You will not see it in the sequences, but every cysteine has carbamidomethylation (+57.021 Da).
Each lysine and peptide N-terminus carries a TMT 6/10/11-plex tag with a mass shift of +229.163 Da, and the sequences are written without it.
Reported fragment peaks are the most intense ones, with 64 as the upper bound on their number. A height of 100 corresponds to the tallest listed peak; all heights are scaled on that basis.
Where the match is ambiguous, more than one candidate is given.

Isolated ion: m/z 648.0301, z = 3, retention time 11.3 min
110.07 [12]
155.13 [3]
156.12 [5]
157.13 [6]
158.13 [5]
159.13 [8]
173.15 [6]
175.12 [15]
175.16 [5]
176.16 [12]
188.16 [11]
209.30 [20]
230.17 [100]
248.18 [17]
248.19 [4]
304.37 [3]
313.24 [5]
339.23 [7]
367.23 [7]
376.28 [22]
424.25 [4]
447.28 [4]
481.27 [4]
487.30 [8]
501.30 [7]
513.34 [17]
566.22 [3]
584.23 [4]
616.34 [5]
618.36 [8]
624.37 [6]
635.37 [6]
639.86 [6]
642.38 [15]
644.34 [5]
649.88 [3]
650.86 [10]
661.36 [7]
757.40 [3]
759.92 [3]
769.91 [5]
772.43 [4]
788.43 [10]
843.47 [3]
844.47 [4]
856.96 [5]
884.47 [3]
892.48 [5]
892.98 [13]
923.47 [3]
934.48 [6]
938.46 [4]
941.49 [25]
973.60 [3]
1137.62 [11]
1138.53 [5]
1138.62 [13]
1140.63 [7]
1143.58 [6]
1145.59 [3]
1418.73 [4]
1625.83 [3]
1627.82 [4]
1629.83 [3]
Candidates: {"HGGYKPSDEHK": "secure"}
PTMs: only the fixed ones | Chemical formula: C78[13C]12H139N20[15N]3O24 | Intensity explained: 50% | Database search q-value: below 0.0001 | From protein: Creatine kinase B-type (CKB, P12277) | Location: 97-107 | Precursor neutral mass: 1941.068 Da
Assignments:
110.07: Imm-H
230.17: intact tag
339.23: a1
367.23: b1
376.28: y1
424.25: b2
481.27: b3
501.30: b5++
513.34: y2
566.22: int(PSDEH)
616.34: a4
624.37: y3-H2O
635.37: int(GGYK)
642.38: y3
644.34: b4
649.88: y7++
650.86: b8++
757.40: y4
759.92: y9++
788.43: y10++
923.47: y6-H2O
941.49: y6

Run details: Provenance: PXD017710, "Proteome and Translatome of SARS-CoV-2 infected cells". This one is from Homo sapiens. Sample conditions: run type: fraction series; material: cells; fraction: 6. Proteins were digested with trypsin. Note that the data were acquired on Q Exactive HF with HCD fragmentation.